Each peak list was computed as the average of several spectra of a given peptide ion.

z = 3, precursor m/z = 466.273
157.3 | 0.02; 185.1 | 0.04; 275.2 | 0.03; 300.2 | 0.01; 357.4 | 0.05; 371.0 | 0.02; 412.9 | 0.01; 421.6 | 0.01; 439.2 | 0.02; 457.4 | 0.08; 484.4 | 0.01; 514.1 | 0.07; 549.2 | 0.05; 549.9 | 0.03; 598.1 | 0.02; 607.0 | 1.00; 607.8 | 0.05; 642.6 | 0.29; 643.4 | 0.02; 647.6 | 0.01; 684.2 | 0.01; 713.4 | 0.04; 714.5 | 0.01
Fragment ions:
  275.2 y(2)
  713.4 y(6)
  357.4 y(6)^2
  457.4 y(8)^2
  514.1 y(9)^2
  549.2 y(10)^2
  607.0 y(11)^2
  642.6 y(12)^2
  185.1 b(2)
  714.5 y(6) 13C
Best match: LADAIAEPLLDKK, 99%
Molecular formula: C63H109N15O20; Matched intensity: 87%; Taxon: Escherichia coli

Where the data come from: The sample was prepared from Escherichia coli. Fragmented by CID. MS2 resolution: low (0.5 m/z tolerance).